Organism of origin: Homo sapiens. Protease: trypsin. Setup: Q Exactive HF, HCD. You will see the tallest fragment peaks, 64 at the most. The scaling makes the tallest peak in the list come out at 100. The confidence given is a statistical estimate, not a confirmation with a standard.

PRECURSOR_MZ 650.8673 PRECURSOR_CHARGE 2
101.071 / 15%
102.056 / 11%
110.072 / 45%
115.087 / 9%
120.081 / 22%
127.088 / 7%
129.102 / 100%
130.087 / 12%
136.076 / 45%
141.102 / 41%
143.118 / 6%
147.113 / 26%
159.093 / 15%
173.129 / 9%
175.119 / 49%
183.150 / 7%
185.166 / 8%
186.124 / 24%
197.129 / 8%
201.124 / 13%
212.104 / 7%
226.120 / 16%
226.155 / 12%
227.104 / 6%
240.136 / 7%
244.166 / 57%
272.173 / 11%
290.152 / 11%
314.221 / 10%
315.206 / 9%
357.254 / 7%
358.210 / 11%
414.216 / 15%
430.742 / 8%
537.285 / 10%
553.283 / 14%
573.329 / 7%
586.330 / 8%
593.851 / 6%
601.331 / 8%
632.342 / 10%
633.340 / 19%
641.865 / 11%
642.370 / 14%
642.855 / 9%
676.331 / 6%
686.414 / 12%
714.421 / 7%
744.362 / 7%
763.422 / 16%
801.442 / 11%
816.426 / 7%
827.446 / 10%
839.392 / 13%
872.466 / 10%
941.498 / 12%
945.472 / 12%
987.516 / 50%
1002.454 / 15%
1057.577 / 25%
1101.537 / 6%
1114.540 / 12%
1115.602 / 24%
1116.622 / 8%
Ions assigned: 102.056 immonium E, 129.102 y1-18, 130.087 y1-17, 147.113 y1, 159.093 immonium W, 186.124 b1, 226.155 y2-18, 244.166 y2, 314.221 b2, 357.254 y3, 573.329 y5, 641.865 parent-18^2, 642.370 parent-17^2, 686.414 y6, 801.442 y7, 987.516 y8, 1057.577 b8, 1115.602 y9
Leading candidate: (+57.02)-KKWDLSELPK (prob. 0.55); or K(+57.02)KWDLSELPK (prob. 0.30)
From protein: Probable ATP-dependent RNA helicase DDX17 (DDX17, Q92841) | Protein positions: 120-129 | Species: Homo sapiens